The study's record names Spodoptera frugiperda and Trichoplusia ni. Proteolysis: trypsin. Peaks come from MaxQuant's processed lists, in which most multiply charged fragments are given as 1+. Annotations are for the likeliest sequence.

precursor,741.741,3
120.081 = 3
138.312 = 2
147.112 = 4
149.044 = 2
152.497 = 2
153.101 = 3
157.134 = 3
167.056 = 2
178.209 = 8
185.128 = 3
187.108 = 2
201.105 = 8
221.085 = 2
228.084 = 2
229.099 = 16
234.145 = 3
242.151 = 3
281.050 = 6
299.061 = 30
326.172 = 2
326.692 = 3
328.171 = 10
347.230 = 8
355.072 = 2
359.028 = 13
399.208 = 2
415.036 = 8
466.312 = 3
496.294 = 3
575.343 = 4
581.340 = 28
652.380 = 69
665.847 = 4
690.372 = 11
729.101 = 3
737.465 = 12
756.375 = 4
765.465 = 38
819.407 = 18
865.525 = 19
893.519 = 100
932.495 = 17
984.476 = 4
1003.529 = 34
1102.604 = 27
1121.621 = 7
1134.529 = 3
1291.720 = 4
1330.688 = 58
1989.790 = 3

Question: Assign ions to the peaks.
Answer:
- 147.112: y1
- 234.145: y2
- 347.230: y3
- 575.343: y5
- 690.372: y6
- 819.407: y7
- 932.495: y8
- 1003.529: y9
- 1102.604: y10
- 1330.688: y12
- 665.847: y12 2+
- 466.312: b4
- 581.340: b5
- 652.380: b6
- 326.692: b6 2+
- 765.465: b7
- 893.519: b8
- 1121.621: b10
- 1291.720: b12
- 120.081: b2-NH3 2+
- 737.465: a7
- 865.525: a8
- 157.134: internal-AL-CO
- 185.128: internal-AL
- 201.105: internal-PM-CO
- 229.099: internal-PM
- 242.151: internal-LQ
- 326.172: internal-PLD
- 328.171: internal-PMV
- 399.208: internal-PMVA

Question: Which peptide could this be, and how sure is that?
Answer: RVPLDALQPMVALEDLDLSK
Conf.: 0.99
Alternative assignments: none